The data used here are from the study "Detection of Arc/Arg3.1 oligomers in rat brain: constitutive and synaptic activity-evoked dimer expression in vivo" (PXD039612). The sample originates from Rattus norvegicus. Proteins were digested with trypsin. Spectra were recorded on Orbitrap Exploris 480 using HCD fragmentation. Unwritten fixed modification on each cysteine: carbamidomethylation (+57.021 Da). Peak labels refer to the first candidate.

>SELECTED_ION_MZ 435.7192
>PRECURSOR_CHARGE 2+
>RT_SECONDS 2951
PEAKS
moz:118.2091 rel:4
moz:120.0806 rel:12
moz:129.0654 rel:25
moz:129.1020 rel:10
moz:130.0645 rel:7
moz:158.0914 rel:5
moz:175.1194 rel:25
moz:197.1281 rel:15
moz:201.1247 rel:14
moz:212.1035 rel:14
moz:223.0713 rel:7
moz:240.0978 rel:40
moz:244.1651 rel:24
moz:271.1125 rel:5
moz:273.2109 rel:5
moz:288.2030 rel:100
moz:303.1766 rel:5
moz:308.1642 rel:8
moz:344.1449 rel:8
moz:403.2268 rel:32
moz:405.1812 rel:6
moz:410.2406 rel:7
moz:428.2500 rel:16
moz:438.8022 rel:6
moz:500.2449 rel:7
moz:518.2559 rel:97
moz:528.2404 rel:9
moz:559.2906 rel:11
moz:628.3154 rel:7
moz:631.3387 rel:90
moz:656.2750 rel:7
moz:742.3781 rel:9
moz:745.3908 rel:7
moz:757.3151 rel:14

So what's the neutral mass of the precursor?
From (m/z − 1.00728) × 2 we get 869.424 Da.

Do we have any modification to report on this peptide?
Yes, the following: cyclisation to pyroglutamate on the N-terminus.

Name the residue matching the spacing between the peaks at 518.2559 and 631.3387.
gap=113.0828; residue=leucine or isoleucine (L/I); residue mass=113.0841

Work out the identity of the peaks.
175.12 y1 +R, 288.20 y2 +L, 403.23 y3 +D, 518.26 y4 +D, 631.34 y5 +L, 240.10 b2 +(pyro)-QQ, 158.09 y1-NH3, 500.24 y4-H2O, 742.38 y6-NH3, 223.07 b2-NH3, 212.10 a2, 344.14 int(LDD)

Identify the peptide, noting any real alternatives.
(pyro)-QQLDDLR
How sure: 0.99
Competing matches: none found